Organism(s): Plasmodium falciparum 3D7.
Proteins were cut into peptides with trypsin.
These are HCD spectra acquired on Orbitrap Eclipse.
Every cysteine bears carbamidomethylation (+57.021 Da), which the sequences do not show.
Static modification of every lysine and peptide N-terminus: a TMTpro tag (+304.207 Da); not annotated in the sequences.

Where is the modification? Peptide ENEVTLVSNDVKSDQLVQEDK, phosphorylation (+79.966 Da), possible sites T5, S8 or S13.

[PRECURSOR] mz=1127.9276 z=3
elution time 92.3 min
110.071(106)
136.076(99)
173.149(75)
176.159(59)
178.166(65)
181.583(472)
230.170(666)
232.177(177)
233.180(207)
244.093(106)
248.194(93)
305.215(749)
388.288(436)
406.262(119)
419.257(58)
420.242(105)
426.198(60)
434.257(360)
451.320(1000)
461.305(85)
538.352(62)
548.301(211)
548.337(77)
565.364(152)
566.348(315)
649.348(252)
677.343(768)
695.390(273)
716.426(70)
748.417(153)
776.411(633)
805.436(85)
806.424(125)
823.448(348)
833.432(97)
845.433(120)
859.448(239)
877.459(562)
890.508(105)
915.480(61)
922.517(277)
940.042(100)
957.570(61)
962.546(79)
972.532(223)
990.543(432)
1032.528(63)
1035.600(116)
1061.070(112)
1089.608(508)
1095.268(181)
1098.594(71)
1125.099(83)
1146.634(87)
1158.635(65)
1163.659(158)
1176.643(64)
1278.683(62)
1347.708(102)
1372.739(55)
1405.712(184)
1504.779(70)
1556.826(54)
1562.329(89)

Assigned site S13: ENEVTLVSNDVKS(ph)DQLVQEDK. The ions b8 at 1176.643, b10 at 1405.712 and b11 at 1504.779 fit S13 and not S8. Checked against b5 at 877.459, b6 at 990.543 and b7 at 1089.608: S13 fits, no fit for T5.

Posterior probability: 99%
Fragment assignments:
- 244.093: internal-NE
- 305.215: whole tag
- 406.262: a1
- 434.257: b1
- 451.320: y1
- 548.301: b2
- 548.337: y2-H2O
- 566.348: y2
- 649.348: a3
- 677.343: b3
- 695.390: y3
- 748.417: a4
- 776.411: b4
- 805.436: y4-H2O
- 806.424: y4-NH3
- 823.448: y4
- 859.448: b5-H2O
- 877.459: b5
- 890.508: y10-H3PO4++
- 922.517: y5
- 940.042: y11-H3PO4++
- 962.546: a6
- 972.532: b6-H2O
- 990.543: b6
- 1035.600: y6
- 1061.070: b14-H3PO4++
- 1089.608: b7
- 1095.268: p-H3PO4+++
- 1125.099: b15-H3PO4++
- 1146.634: y7-NH3
- 1158.635: b8-H2O
- 1163.659: y7
- 1176.643: b8
- 1278.683: y8
- 1347.708: y9-H3PO4
- 1405.712: b10
- 1504.779: b11